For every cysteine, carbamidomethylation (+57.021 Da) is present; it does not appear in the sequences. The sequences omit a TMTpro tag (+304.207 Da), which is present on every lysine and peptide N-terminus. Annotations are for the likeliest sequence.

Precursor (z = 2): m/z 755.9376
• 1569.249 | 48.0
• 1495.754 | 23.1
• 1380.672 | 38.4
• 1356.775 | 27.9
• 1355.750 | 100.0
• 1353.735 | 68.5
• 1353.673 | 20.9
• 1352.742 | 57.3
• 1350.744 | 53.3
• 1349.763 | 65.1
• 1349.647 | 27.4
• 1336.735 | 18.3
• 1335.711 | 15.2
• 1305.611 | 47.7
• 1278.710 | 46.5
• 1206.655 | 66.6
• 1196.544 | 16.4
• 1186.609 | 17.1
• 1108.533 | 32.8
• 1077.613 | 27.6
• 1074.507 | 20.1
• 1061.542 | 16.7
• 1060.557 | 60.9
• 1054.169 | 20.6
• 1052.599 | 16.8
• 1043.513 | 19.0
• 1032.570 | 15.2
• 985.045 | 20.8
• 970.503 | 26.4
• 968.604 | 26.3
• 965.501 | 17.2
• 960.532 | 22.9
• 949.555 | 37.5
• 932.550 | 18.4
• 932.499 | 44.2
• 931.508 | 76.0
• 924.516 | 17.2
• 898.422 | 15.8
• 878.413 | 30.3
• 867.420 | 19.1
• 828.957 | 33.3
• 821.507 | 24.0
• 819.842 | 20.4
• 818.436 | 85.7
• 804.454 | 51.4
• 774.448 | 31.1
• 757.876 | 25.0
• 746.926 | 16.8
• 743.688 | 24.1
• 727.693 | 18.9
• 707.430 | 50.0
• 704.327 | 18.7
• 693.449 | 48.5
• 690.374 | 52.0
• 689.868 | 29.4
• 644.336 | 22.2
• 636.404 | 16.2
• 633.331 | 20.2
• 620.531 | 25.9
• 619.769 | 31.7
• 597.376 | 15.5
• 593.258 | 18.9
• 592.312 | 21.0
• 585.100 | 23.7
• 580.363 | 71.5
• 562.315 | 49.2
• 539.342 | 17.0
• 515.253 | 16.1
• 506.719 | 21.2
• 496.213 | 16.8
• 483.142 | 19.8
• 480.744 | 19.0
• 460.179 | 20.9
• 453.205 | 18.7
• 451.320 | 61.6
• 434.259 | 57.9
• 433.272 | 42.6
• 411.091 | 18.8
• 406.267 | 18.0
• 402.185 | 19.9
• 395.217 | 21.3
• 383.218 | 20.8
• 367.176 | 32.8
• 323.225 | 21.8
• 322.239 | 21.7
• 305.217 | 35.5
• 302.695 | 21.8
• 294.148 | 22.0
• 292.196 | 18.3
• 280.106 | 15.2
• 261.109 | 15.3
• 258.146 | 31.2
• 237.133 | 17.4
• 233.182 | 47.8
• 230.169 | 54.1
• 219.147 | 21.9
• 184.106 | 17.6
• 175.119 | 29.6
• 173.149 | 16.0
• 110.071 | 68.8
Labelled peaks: cleaved tag = 305.217, a_1 = 406.267, b_1 = 434.259, y_1 = 451.320, b_2 = 562.315, y_2 = 580.363, b_3 = 690.374, y_3 = 693.449, p-H2O++ = 746.926, b_4 = 818.436, y_4 = 821.507, b_5 = 931.508, y_5-NH3 = 932.550, y_5 = 949.555, a_6 = 1032.570, b_6-NH3 = 1043.513, b_6 = 1060.557, y_6 = 1077.613
Peptide call: EQQQIEK - moderate, 80%; or EQQQLEK - very low, 20%
Leucine and isoleucine cannot be told apart here.
Neutral mass: 1509.861 Da

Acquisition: Sample source (organism): Homo sapiens. Conditions of this sample: run type: fraction series; material: spinal cord tissue; extract: high-pH reversed-phase peptide fraction; fraction: 55. Digested with trypsin. How were the spectra acquired? On Orbitrap Astral, using HCD.